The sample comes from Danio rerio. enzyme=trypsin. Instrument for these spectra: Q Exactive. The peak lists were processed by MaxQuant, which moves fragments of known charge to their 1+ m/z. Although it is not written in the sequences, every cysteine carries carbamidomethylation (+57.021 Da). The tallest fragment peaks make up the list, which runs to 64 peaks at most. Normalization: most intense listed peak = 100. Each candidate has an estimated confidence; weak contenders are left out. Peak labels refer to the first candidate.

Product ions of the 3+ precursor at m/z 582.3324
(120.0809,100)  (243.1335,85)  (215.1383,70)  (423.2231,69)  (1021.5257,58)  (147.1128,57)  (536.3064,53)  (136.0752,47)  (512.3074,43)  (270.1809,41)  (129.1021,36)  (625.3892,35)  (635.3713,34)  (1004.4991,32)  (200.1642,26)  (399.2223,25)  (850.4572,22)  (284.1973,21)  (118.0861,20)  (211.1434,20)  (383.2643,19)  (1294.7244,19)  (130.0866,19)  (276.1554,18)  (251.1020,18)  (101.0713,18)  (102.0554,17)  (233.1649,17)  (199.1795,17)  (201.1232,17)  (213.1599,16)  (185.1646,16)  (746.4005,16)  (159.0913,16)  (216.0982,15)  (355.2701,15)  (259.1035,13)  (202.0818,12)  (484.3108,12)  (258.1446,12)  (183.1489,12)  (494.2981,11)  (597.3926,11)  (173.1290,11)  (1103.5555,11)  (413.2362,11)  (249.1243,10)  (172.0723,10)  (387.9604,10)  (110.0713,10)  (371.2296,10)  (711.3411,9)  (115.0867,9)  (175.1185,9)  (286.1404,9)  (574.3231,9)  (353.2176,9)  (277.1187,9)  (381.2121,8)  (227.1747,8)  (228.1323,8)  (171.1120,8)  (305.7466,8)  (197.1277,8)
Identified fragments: 147.1128: y1; 276.1554: y2; 423.2231: y3; 536.3064: y4; 635.3713: y5; 850.4572: y7; 1021.5257: y9; 243.1335: b2; 399.2223: b4; 512.3074: b5; 625.3892: b6; 129.1021: y1-H2O; 130.0866: y1-NH3; 258.1446: y2-H2O; 746.4005: y6-NH3; 1004.4991: y9-NH3; 381.2121: b4-H2O; 494.2981: b5-H2O; 215.1383: a2; 371.2296: a4; 484.3108: a5; 597.3926: a6; 171.1120: int GL; 172.0723: int GN; 185.1646: int LV-CO; 199.1795: int LL-CO; 202.0818: int NS; 213.1599: int LV; 216.0982: int SQ; 227.1747: int LL; 228.1323: int QV; 249.1243: int FE-CO; 259.1035: int GNS; 270.1809: int VGL; 277.1187: int FE; 284.1973: int GLL; 286.1404: int EVG; 383.2643: int VGLL; 101.0713: immonium Q; 102.0554: immonium E; 120.0809: immonium F
Candidates: {"IEVGLLVGNSQVIFEK": 0.99}
Modified residues: none
Precursor mass error: -1.0 ppm
Backbone bonds with an ion: 11 of 15
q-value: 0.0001
Protein match: Vesicle-fusing ATPase (nsfa, A0A8M9PEX3)
Measured neutral mass: 1743.975 Da
Residues the ladder does not order: I1-E2, V3-G4, G8-N9, S10-Q11